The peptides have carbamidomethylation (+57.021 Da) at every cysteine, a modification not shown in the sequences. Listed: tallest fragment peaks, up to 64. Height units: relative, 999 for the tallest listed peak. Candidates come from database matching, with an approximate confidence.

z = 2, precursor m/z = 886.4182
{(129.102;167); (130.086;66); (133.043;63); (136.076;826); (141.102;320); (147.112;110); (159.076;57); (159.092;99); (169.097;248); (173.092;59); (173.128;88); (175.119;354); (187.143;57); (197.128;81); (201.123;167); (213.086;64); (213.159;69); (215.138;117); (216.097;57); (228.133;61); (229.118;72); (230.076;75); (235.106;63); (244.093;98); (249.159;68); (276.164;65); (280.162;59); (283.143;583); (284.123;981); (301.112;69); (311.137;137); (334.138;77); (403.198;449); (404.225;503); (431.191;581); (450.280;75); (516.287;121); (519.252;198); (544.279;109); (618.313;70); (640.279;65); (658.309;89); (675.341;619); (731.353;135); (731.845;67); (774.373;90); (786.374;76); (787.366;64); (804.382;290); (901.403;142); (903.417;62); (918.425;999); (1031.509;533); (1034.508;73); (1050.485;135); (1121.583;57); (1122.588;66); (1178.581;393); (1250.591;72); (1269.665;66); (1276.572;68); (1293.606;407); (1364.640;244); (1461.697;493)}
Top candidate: FYPADFINEGVDQTR
Confidence in the match: secure
Calculated monoisotopic mass: 1770.8213 Da
Precursor mass error: +0.3 ppm
Explained intensity: 77%
Cleavages seen: 13 of 14
Measured neutral mass: 1770.822 Da
Residues whose order the peaks leave open: F1-Y2
Identified fragments:
- y1, 175.119
- y2, 276.164
- y3, 404.225
- y4, 519.252
- y5, 618.313
- y6, 675.341
- y7, 804.382
- y8, 918.425
- y9, 1031.509
- y10, 1178.581
- y11, 1293.606
- y12, 1364.640
- y13, 1461.697
- y13++, 731.353
- b2, 311.137
- y6-NH3, 658.309
- y7-H2O, 786.374
- y7-NH3, 787.366
- y8-NH3, 901.403
- y11-NH3, 1276.572
- a2, 283.143
- internal PA-CO, 141.102
- internal PA, 169.097
- internal NE-CO, 216.097
- internal IN, 228.133
- internal NE, 244.093
- internal PAD, 284.123
- internal NEG, 301.112
- internal ADF, 334.138
- internal PADF, 431.191
- internal PADFI, 544.279
- imm Y, 136.076

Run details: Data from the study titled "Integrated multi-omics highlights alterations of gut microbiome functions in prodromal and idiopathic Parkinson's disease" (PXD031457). Experimental condition: organism: human gut metagenome; material: feces. Protein cleavage by trypsin. These spectra were measured on Q Exactive HF.